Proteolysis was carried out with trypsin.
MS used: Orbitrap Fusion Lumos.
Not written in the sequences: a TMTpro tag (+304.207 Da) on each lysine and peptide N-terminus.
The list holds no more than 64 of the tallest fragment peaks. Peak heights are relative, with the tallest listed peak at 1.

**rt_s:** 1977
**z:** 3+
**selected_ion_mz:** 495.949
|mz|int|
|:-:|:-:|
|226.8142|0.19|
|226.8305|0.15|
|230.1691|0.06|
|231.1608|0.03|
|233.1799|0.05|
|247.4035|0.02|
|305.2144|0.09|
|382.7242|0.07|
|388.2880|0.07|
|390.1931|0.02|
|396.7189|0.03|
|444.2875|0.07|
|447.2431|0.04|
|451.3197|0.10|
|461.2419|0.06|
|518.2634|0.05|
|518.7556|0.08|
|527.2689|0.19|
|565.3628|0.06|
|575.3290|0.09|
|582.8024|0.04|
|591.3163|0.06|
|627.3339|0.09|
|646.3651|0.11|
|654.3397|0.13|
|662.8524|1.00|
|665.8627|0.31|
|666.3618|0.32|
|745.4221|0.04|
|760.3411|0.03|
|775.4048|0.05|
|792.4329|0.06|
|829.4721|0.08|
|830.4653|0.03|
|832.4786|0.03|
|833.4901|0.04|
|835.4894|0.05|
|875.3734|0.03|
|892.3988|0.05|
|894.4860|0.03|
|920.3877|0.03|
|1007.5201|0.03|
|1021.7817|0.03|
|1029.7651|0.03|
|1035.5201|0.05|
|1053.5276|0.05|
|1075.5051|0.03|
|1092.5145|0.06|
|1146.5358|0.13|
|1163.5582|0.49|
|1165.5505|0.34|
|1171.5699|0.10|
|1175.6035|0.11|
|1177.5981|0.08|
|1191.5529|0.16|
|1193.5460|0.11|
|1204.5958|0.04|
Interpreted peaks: 451.3197 is y1 +K, 565.3628 is y2 +N, 894.4860 is y5 +AEE, 231.1608 is b1 2+ +R, 792.4329 is b4 +MAE, 396.7189 is b4 2+, 461.2419 is b5 2+ +E, 1035.5201 is b6 +N, 518.2634 is b6 2+, 1007.5201 is y6-H2O, 575.3290 is b2-NH3, 646.3651 is b3-NH3, 775.4048 is b4-NH3, 305.2144 is intact tag
Best hit: RMAEENK (good)
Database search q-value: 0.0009
Neutral mass: 1484.825 Da